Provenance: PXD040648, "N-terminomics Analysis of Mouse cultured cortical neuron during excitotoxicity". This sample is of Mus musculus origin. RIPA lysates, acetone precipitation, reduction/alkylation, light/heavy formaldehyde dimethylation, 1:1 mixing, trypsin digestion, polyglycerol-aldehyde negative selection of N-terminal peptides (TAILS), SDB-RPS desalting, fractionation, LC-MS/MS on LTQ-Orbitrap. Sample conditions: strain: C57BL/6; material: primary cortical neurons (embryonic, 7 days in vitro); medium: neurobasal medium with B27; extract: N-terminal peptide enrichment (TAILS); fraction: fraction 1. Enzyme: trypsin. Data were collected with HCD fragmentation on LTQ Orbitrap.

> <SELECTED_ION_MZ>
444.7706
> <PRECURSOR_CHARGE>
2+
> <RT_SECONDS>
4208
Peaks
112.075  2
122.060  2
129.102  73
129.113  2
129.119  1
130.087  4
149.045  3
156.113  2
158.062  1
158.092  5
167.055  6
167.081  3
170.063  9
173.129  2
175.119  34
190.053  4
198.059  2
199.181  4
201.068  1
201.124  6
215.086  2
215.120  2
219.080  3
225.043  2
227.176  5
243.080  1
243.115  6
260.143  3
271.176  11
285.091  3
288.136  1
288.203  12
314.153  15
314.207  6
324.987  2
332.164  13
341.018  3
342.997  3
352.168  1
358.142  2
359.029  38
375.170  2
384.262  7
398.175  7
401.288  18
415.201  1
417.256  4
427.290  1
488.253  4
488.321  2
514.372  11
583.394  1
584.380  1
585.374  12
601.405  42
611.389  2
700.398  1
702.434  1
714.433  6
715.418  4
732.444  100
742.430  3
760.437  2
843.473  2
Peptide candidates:
  (+28.03)-QMSLLLR - 90%
PTMs: dimethylation on the N-terminus
Chemical formula: C39H73N11O10S
Error: +0.4 ppm
Intensity explained: 72%
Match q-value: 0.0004
Precursor neutral mass: 887.527 Da
Residues the ladder does not order: none
Interpreted peaks: y1 = 175.119 | y2 = 288.203 | y3 = 401.288 | y4 = 514.372 | y5 = 601.405 | y6 = 732.444 | b2 = 288.136 | b3 = 375.170 | b4 = 488.253 | y1-NH3 = 158.092 | y2-NH3 = 271.176 | y3-NH3 = 384.262 | y5-H2O = 583.394 | y5-NH3 = 584.380 | y6-NH3 = 715.418 | b3-NH3 = 358.142 | a1 = 129.102 | a2 = 260.143 | int. SL-CO = 173.129 | int. LL-CO = 199.181 | int. MS-H2O = 201.068 | int. SL = 201.124 | int. MS = 219.080 | int. LL = 227.176 | int. MSL-H2O = 314.153 | int. SLL = 314.207 | int. MSL = 332.164 | int. SLLL = 427.290 | R immonium = 129.113